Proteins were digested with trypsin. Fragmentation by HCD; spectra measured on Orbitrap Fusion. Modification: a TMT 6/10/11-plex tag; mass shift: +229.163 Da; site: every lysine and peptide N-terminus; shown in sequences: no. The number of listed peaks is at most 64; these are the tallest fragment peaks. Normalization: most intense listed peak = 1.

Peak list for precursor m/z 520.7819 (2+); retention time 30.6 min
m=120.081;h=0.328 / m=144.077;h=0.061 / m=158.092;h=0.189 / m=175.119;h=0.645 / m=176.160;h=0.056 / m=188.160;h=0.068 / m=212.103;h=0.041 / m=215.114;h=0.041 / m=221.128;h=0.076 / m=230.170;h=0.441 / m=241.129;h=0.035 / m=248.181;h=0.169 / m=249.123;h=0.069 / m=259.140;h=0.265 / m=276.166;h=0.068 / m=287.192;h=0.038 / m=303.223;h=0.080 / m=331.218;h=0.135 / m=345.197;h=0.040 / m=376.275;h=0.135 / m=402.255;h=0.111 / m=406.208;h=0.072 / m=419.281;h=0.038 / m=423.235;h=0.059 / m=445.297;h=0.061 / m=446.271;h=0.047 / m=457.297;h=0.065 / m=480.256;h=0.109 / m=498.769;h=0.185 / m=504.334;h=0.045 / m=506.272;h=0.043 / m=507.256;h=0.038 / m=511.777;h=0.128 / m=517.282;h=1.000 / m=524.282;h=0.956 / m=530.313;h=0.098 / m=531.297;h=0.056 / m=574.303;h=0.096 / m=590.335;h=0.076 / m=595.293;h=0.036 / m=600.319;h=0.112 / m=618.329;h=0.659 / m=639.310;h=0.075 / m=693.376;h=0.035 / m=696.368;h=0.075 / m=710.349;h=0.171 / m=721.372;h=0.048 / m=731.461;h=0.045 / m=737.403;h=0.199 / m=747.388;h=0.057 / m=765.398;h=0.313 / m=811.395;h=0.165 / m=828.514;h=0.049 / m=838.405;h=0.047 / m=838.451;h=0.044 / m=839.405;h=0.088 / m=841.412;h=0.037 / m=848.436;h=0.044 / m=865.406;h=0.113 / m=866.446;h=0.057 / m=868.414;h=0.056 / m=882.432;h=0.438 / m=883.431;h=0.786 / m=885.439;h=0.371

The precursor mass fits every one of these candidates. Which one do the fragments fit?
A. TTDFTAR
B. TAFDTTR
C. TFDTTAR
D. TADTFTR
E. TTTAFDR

D fits best. Matches (b and y ions) = 4 for A, 8 for B, 4 for C, 12 for D and 4 for E.

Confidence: 99%
What each peak is:
mz,ion
120.081,immonium F
158.092,y1-NH3
175.119,y1
221.128,internal TF-CO
230.170,whole tag
249.123,internal TF
259.140,y2-NH3
276.166,y2
303.223,a1
331.218,b1
402.255,b2
406.208,y3-NH3
423.235,y3
506.272,y4-H2O
507.256,y4-NH3
511.777,prec-H2O²⁺
517.282,b3
524.282,y4
590.335,a4
600.319,b4-H2O
618.329,b4
639.310,y5
710.349,y6
737.403,a5
747.388,b5-H2O
765.398,b5
838.451,a6
848.436,b6-H2O
866.446,b6